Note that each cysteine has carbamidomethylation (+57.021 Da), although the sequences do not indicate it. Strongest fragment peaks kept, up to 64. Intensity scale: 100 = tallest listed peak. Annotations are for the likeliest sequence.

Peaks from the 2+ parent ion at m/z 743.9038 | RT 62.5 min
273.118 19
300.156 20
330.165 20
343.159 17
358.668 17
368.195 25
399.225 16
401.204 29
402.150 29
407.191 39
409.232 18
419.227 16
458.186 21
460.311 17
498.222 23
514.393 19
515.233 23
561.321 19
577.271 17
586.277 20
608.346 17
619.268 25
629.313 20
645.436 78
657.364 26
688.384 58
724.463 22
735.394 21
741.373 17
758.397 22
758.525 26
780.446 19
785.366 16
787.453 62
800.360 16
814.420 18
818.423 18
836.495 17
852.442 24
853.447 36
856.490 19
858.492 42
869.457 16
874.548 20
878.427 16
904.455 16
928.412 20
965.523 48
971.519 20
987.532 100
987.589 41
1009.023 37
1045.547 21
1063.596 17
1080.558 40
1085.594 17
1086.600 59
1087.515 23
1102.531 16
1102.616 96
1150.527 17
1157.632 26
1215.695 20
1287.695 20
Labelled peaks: 300.156 -> int VEA, 330.165 -> b3, 399.225 -> int VEAV, 401.204 -> b4, 629.313 -> b6, 688.384 -> y6, 735.394 -> prec-NH3++, 787.453 -> y7, 852.442 -> b9-H2O, 858.492 -> y8, 987.532 -> y9, 1080.558 -> b11-H2O, 1086.600 -> y10, 1157.632 -> y11
Leading candidate: TVEAVEAVADILEK (fairly high)
Modifications: none
Molecular formula: C65H111N15O24
Monoisotopic mass: 1485.7926 Da
Precursor mass error: +0.3 ppm
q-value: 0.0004

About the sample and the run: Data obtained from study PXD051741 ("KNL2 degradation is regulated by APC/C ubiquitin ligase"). organism=Arabidopsis thaliana. Recorded for this sample: extract: IgG bead affinity purification, in-gel tryptic digest. Digestion enzyme: trypsin. Instrument | maXis.